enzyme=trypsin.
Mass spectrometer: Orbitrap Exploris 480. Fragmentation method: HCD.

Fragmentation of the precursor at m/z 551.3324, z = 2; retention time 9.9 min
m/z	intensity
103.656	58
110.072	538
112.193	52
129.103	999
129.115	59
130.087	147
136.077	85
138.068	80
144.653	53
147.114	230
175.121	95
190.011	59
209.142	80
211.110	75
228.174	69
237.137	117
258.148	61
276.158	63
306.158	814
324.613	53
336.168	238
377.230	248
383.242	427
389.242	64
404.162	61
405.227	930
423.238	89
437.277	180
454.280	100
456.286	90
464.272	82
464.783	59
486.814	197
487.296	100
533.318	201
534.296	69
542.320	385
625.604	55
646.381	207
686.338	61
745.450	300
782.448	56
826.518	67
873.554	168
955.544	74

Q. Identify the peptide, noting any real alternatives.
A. (+42.01)-SVKVEKLEK
Estimated confidence: confident

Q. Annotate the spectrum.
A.
  129.103 y1-H2O
  130.087 y1-NH3
  147.114 y1
  211.110 b2-H2O
  258.148 y2-H2O
  276.158 y2
  389.242 y3
  437.277 y7^2
  456.286 b4
  486.814 y8^2
  542.320 precursor-H2O^2
  646.381 y5
  745.450 y6
  826.518 b7
  873.554 y7
  955.544 b8

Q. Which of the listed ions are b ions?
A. b4, b7 and b8.

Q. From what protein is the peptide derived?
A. Trigger factor (tig, A0A8S0Y1G2), residues 2 to 10.

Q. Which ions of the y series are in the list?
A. y1, y2, y3, y5, y6, y7 and y8.